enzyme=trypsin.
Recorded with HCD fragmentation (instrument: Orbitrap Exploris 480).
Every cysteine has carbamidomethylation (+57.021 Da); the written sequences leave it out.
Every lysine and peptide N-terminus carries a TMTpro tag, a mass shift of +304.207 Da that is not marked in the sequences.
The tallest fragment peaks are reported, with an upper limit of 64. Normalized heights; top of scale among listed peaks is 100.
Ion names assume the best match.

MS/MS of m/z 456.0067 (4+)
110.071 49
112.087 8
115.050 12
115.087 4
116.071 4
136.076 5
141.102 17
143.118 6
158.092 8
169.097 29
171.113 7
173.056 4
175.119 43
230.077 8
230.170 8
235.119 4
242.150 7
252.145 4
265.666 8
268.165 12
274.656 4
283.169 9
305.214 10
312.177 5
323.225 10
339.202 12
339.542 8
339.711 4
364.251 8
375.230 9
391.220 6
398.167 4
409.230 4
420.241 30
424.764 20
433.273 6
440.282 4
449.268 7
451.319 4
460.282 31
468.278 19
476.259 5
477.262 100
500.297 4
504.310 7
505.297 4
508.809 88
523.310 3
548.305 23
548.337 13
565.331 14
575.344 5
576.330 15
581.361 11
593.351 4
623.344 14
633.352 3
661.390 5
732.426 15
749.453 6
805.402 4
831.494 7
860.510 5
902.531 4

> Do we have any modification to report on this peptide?
No modification to report.

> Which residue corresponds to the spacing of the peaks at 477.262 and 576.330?
Measured gap 99.068 versus residue mass 99.068: a match to valine (V).

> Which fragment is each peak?
175.119 [y1+] | 468.278 [y3+] | 565.331 [y4+] | 283.169 [y4++] | 339.711 [y5++] | 749.453 [y6+] | 375.230 [y6++] | 424.764 [y7++] | 460.282 [y8++] | 508.809 [y9++] | 339.542 [y9+++] | 623.344 [y12++] | 312.177 [y12++++] | 420.241 [b1+] | 477.262 [b2+] | 576.330 [b3+] | 633.352 [b4+] | 805.402 [b6+] | 158.092 [y1-NH3+] | 548.305 [y4-NH3+] | 274.656 [y4-NH3++] | 661.390 [y5-NH3+] | 732.426 [y6-NH3+] | 831.494 [y7-NH3+] | 902.531 [y8-NH3+] | 500.297 [y9-NH3++] | 449.268 [a2+] | 548.337 [a3+] | 115.050 [int(GG)] | 141.102 [int(PA-CO)] | 143.118 [int(AV-CO)] | 169.097 [int(PA)] | 171.113 [int(AV)] | 173.056 [int(GD)] | 230.077 [int(GGD)] | 235.119 [int(PH)] | 242.150 [int(AVA)] | 268.165 [int(PAV)] | 339.202 [int(PAVA)] | 391.220 [int(PHR)] | 110.071 [Imm-H] | 112.087 [Imm-R-NH3] | 305.214 [intact tag]

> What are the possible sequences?
DGVGGDPAVALPHRR (prob. 0.99)